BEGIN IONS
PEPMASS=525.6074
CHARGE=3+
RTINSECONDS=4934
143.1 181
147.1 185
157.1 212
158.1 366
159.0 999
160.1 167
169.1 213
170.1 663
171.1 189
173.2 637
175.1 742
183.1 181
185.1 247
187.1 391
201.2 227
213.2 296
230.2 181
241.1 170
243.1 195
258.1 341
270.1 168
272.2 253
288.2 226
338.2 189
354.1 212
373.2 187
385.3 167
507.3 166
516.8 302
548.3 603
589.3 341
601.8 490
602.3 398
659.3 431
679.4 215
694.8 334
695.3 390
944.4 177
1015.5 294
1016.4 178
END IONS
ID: WADAVASERPAFVR (90%)
Calculated monoisotopic mass: 1573.8001 Da
Bonds covered: 6 of 13
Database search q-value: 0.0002
Protein: Endonuclease V (nfi, P68741)
Position in protein: 204-217
Taxon: Escherichia coli
Order not fixed by the main ion series: A4-V5, A6-R9, P10-V13
Ions assigned: immonium W = 159.0 | y1 = 175.1 | y11++ = 601.8 | y12++ = 659.3 | y13++ = 695.3 | b2 = 258.1 | y5 = 589.3 | y9++ = 516.8 | y9-NH3 = 1015.5 | b5++ = 272.2 | y1-H2O = 157.1 | b3 = 373.2 | a2 = 230.2 | y9-NH3 13C = 1016.4

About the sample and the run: The biological material was derived from Escherichia coli. Recorded for this sample: material: cells. Digested with trypsin. Measured on Orbitrap Fusion Lumos. The fragment scans are low resolution (about ±0.5 m/z).